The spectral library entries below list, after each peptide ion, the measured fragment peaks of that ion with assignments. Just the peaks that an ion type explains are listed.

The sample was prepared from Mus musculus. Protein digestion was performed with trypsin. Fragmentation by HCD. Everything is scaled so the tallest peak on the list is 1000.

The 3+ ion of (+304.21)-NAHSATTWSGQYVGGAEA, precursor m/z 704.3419
mz:723.358; int:1000; assignment:b11++
mz:201.087; int:842; assignment:y2-H2O+
mz:136.076; int:687; assignment:Y immonium
mz:485.258; int:368; assignment:b7-H2O++
mz:186.087; int:295; assignment:internal GQ
mz:621.813; int:284; assignment:b9-H2O++
mz:650.323; int:230; assignment:b10-H2O++
mz:494.263; int:225; assignment:b7++
mz:630.818; int:210; assignment:b9++
mz:804.889; int:208; assignment:b12++
mz:315.130; int:191; assignment:internal GGAE
mz:578.297; int:184; assignment:b8-H2O++
mz:659.334; int:174; assignment:b10++
mz:627.354; int:174; assignment:b3+
mz:587.303; int:157; assignment:b8++
mz:443.739; int:140; assignment:b6++
mz:434.734; int:137; assignment:b6-H2O++
mz:159.092; int:136; assignment:W immonium
mz:490.294; int:128; assignment:b2+
mz:384.209; int:118; assignment:b5-H2O++
mz:886.470; int:115; assignment:b6+
mz:785.422; int:102; assignment:b5+
mz:219.097; int:99; assignment:y2+
mz:987.518; int:89; assignment:b7+
mz:357.697; int:86; assignment:b4++
mz:393.214; int:86; assignment:b5++
mz:714.352; int:82; assignment:b11-H2O++
mz:273.119; int:78; assignment:internal SGQ
mz:258.109; int:77; assignment:internal GAE
mz:969.505; int:75; assignment:b7-H2O+
mz:214.119; int:70; assignment:internal VGG
mz:714.391; int:65; assignment:b4+
mz:110.071; int:64; assignment:H immonium
mz:155.081; int:60; assignment:internal AT-H2O
mz:173.092; int:60; assignment:internal AT
Probability correct: 99%

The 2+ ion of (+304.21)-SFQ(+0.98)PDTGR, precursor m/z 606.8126
mz:333.188; int:1000; assignment:y3+
mz:545.268; int:407; assignment:y5+
mz:668.358; int:354; assignment:b3+
mz:880.438; int:267; assignment:b5+
mz:175.119; int:188; assignment:y1+
mz:392.246; int:91; assignment:b1+
mz:158.092; int:88; assignment:y1-NH3+
mz:539.315; int:80; assignment:b2+
mz:528.240; int:79; assignment:y5-NH3+
mz:640.363; int:69; assignment:a3+
mz:213.087; int:63; assignment:internal PD
mz:821.379; int:53; assignment:y7+
mz:316.162; int:51; assignment:y3-NH3+
mz:305.213; int:50; assignment:whole tag
mz:215.114; int:48; assignment:y2-NH3+
mz:232.140; int:44; assignment:y2+
mz:112.087; int:34; assignment:R-NH3 immonium
mz:314.135; int:33; assignment:internal PDT
mz:597.807; int:29; assignment:precursor-H2O++
mz:431.189; int:24; assignment:y4-NH3+
Probability correct: 99%